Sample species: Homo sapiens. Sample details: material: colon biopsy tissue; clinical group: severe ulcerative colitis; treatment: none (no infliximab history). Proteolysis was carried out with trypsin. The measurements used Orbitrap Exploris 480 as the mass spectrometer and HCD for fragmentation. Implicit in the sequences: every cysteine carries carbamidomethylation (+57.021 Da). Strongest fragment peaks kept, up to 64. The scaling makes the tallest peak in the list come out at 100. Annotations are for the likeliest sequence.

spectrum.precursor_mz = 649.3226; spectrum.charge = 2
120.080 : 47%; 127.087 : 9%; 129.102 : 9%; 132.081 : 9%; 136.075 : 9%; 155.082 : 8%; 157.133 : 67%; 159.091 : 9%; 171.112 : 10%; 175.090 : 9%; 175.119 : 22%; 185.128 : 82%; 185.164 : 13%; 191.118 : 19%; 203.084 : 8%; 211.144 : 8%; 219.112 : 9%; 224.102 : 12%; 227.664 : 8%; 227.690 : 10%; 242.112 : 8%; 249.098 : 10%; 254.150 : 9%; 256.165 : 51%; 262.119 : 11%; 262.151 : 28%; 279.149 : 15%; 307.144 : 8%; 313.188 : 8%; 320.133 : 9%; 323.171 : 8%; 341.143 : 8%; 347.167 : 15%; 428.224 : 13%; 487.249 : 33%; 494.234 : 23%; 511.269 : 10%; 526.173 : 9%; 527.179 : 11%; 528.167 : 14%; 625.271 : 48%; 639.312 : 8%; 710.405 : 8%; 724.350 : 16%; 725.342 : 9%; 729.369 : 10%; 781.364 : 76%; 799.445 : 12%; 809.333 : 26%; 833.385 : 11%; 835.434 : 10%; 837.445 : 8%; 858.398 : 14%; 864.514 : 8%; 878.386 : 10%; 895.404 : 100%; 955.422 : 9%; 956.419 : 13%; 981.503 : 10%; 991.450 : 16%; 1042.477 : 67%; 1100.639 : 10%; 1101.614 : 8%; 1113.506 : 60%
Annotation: y1 at 175.119; y3 at 347.167; y4 at 494.234; y5 at 625.271; y6 at 724.350; y7 at 781.364; y8 at 895.404; y9 at 1042.477; y10 at 1113.506; b2 at 185.128; b3 at 256.165; y8-NH3 at 878.386; a2 at 157.133; AF-CO internal at 191.118; AF internal at 219.112; FN internal at 262.119; Imm-F at 120.080
Top hit: ALAFNGVMFGDR
P(correct): 99%
PTMs: none
Molecular formula: C58H88N16O16S
Intensity explained: 58%
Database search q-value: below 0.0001
Source protein: Splicing regulatory glutamine/lysine-rich protein 1 (SREK1, Q8WXA9)
Location: 122-133
Measured neutral mass: 1296.631 Da
Order taken from the database: A1-L2, G10-D11